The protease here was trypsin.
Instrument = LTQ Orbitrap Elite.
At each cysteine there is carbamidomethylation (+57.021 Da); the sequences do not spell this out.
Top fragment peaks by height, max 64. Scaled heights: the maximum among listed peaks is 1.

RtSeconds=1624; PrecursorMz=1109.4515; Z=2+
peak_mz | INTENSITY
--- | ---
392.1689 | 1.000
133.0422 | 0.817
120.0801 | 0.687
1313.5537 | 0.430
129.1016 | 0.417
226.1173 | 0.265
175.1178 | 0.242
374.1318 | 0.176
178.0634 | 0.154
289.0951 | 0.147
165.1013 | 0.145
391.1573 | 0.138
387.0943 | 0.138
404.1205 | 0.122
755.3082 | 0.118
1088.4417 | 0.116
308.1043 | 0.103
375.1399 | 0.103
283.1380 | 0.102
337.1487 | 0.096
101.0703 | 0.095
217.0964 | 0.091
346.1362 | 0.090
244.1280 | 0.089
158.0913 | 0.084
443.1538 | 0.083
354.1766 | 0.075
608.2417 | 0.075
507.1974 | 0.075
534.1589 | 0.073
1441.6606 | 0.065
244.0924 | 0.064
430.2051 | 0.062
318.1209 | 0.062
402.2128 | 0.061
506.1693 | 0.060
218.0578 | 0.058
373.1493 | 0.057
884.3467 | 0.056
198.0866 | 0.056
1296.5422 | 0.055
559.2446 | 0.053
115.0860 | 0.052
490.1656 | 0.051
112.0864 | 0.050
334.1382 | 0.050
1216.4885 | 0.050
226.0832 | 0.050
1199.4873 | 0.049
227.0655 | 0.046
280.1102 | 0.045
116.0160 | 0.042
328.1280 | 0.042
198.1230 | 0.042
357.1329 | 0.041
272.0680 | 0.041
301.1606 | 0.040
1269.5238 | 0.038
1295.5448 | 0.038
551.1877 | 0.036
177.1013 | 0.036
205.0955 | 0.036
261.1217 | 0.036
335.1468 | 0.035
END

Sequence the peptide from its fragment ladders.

Precursor at m/z 1109.4515 and 2+, hence neutral mass 2216.888 Da.

y ladder, starting at 19.018 for water plus a proton, read from the C-terminus:
y1 175.1178: +156.1000 = R
y2 335.1468: +160.0290 = C(+57.02)
y3 392.1689: +57.0221 = G
y4 507.1974: +115.0285 = D
y5 608.2417: +101.0443 = T
y6 755.3082: +147.0665 = F
y7 884.3467: +129.0385 = E
y9 1088.4417: +204.0950 = a gap consistent with F + G
y10 1216.4885: +128.0468 = Q
y11 1313.5537: +97.0652 = P
y12 1441.6606: +128.1069 = K
The last y ion falls 776.24 short of MH+, which corresponds to a gap, left open

Beginning at a proton (1.007), read the b ions from the N-terminus:
b ion 227.0655: +226.0582 = a gap, left open
b ion 374.1318: +147.0663 = F
b ion 534.1589: +160.0271 = C(+57.02)

Joining the ladders at b 534.1589 and y 1441.6606: 243.08 = a gap consistent with D + Q, or E + N, or G + W

These singly charged ions give only part of the sequence: [gap 226.0582]FC[gap 243.08]KPQ[gap 204.0950]EFTDGCR.

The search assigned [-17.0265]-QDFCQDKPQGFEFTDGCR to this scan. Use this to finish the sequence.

The gap of 226.0582 is [-17.0265]-QD, calculated 226.059.
The gap of 243.08 is QD, calculated 243.086.
The gap of 204.0950 is GF, calculated 204.090.
Its calculated mass is 2216.889 Da, and the precursor gives 2216.888.

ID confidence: 0.99
Assignments:
101.0703	imm(Q)
112.0864	imm(R-NH3)
120.0801	imm(F)
133.0422	imm(C(cam))
158.0913	y1-NH3
175.1178	y1
177.1013	internal GF-CO
198.1230	internal PQ-CO
205.0955	internal GF
218.0578	internal GC
226.1173	internal PQ
227.0655	b2
244.0924	internal QD
244.1280	internal DK
280.1102	internal FC-CO
283.1380	internal PQG
289.0951	internal CQ
308.1043	internal FC
318.1209	y2-NH3
334.1382	internal GFE
335.1468	y2
346.1362	a3
374.1318	b3
375.1399	y3-NH3
392.1689	y3
404.1205	internal CQD
430.2051	internal PQGF
490.1656	y4-NH3
506.1693	a4
507.1974	y4
534.1589	b4
551.1877	internal DFCQ
559.2446	internal PQGFE
608.2417	y5
755.3082	y6
884.3467	y7
1088.4417	y9
1199.4873	y10-NH3
1216.4885	y10
1295.5448	y11-H2O
1296.5422	y11-NH3
1313.5537	y11
1441.6606	y12